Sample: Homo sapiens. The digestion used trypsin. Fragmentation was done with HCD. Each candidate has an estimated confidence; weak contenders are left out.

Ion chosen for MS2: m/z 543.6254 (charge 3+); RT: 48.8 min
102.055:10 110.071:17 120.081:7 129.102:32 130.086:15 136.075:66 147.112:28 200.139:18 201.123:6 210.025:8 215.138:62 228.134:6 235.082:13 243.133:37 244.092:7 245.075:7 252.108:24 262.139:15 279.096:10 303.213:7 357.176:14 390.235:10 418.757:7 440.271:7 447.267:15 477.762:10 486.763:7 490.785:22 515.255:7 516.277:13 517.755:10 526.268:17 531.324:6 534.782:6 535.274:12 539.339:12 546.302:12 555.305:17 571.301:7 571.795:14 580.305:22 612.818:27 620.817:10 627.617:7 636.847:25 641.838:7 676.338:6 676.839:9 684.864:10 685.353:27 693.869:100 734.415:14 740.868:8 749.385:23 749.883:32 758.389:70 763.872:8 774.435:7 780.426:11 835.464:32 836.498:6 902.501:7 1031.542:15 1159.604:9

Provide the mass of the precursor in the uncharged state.
The m/z less the proton mass (1.00728), all multiplied by 3, is 1627.854 Da.

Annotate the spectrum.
{"147.112": "y1 +K", "262.139": "y2 +D", "390.235": "y3 +K", "902.501": "y7", "1031.542": "y8 +E", "516.277": "y8++", "1159.604": "y9 +Q", "580.305": "y9++", "636.847": "y10++ +L", "693.869": "y11++ +N", "758.389": "y12++ +E", "243.133": "b2 +IE", "357.176": "b3 +N", "129.102": "y1-H2O", "130.086": "y1-NH3", "571.301": "y9-H2O++", "571.795": "y9-NH3++", "684.864": "y11-H2O++", "685.353": "y11-NH3++", "749.385": "y12-H2O++", "749.883": "y12-NH3++", "215.138": "a2", "200.139": "int NL-CO", "228.134": "int NL", "244.092": "int EN", "515.255": "int RDKD", "102.055": "imm. E"}

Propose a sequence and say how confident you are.
IENLQEQLRDKDK
Probability correct: 99%